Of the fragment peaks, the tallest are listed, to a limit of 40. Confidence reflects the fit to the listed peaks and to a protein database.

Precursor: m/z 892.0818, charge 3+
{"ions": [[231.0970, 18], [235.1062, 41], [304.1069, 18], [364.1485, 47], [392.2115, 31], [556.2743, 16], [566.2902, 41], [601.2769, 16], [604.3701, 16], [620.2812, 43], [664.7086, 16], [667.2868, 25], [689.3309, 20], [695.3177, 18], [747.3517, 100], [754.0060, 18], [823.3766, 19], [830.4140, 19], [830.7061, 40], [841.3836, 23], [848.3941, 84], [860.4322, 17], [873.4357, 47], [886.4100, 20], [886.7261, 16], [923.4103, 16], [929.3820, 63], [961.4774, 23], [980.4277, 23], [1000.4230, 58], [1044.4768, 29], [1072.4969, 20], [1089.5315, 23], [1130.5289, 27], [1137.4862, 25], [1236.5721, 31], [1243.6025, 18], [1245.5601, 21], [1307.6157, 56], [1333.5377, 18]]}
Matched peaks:
  231.0970 internal TE
  620.2812 y5+
  689.3309 b13-H2O++
  747.3517 y14++
  830.4140 b8+
  830.7061 y23+++
  841.3836 y16++
  873.4357 b17++
  886.4100 precursor-NH3+++
  929.3820 y8+
  961.4774 b19-H2O++
  980.4277 y18++
  1000.4230 y9+
  1044.4768 y19++
  1130.5289 y21++
  1137.4862 y10+
  1236.5721 y23-H2O++
  1245.5601 y23++
Putative peptide: AITETAKDYGMLTAAHAHGDEGMQR (fairly confident, 90%)
Formula: C111H176N34O39S2
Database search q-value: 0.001
Order not fixed by the main ion series: A1-I2, T3-E4, T5-A6, G10-M11, L12-A15, H18-D20, E21-R25

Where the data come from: Biological source: Maribacter sp. MAR_2009_72. Recorded for this sample: strain: MAR_2009_72 (DSM 29384); material: cells; medium: HaHa_100V with 0.3 g/L casamino acids; treatment: galactose; dose: 2 g/L; time: harvest at OD600 0.25. For digestion, trypsin was used. Spectra were recorded on Q Exactive HF using HCD fragmentation.